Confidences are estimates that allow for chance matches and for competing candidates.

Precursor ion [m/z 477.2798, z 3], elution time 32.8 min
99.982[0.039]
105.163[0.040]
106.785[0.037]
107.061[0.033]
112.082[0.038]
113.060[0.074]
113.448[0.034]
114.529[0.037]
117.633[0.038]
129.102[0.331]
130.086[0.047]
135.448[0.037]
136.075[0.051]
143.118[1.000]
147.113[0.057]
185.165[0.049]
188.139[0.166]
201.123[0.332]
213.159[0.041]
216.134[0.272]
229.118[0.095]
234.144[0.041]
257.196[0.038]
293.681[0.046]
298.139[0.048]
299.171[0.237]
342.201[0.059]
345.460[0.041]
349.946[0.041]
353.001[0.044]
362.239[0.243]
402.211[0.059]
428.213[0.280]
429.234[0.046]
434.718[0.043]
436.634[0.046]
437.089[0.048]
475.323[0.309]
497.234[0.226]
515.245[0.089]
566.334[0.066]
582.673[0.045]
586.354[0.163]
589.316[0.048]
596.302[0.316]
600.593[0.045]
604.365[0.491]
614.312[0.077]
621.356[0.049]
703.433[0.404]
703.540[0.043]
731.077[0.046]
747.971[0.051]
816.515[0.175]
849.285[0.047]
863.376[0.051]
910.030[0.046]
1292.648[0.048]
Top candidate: (+57.02)-LQESVIVEISKK - 0.75
Neutral mass: 1428.818 Da
Annotated peaks:
* 147.113 = y1
* 362.239 = y3
* 475.323 = y4
* 604.365 = y5
* 703.433 = y6
* 816.515 = y7
* 566.334 = y10(2+)
* 299.171 = b2
* 428.213 = b3
* 515.245 = b4
* 614.312 = b5
* 129.102 = y1-H2O
* 130.086 = y1-NH3
* 257.196 = y2-H2O
* 586.354 = y5-H2O
* 293.681 = y5-H2O(2+)
* 621.356 = y11-H2O(2+)
* 497.234 = b4-H2O
* 596.302 = b5-H2O
* 143.118 = a1
* 185.165 = internal VI-CO
* 188.139 = internal SK-CO
* 201.123 = internal IS
* 213.159 = internal VI
* 216.134 = internal SK
* 229.118 = internal VE
* 342.201 = internal IVE
* 429.234 = internal ESVI

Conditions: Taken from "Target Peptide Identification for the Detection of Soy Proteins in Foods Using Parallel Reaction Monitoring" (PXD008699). Sample organism: Glycine max. Sample details: material: seed (soy ingredient); extract: Tris-HCl urea DTT PVPP buffer, tryptic digest. The sample was digested using trypsin. Instrument: Q Exactive; fragmentation: HCD.